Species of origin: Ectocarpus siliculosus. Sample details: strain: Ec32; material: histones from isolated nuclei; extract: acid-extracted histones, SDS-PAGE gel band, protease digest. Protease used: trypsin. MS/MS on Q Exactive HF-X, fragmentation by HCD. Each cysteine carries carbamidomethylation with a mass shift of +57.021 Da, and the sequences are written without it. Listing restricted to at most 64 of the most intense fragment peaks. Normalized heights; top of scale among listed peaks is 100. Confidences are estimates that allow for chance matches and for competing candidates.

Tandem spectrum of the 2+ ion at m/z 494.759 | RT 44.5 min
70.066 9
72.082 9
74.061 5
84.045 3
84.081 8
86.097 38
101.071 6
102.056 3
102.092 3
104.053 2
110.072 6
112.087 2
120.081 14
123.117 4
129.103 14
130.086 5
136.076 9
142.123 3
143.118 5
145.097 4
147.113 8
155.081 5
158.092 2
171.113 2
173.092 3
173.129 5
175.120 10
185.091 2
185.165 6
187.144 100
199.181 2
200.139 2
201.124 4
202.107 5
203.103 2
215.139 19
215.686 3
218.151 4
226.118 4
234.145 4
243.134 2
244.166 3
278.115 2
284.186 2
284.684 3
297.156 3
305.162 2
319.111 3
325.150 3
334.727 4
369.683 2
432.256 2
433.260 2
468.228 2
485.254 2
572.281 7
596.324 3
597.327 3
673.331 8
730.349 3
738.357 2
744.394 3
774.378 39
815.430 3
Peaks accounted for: 175.120 is y1 +R, 485.254 is y3 +YF, 572.281 is y4 +S, 673.331 is y5 +T, 774.378 is y6 +T, 215.139 is b2 +TI, 158.092 is y1-NH3, 305.162 is y2-NH3, 468.228 is y3-NH3, 74.061 is a1, 187.144 is a2, 185.091 is TT-H2O internal, 203.103 is TT internal, 86.097 is imm. L/I, 112.087 is imm. R-NH3, 120.081 is imm. F, 136.076 is imm. Y
First choice: TITTSYFR
Conf.: 0.99
PTMs: none | Explained intensity: 58% | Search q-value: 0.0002 | Protein: Rab8A, RAB family GTPase (Rab8A, D7G0A4) | Species: Ectocarpus siliculosus | Order not shown by the fragments: T1-I2, Y6-F7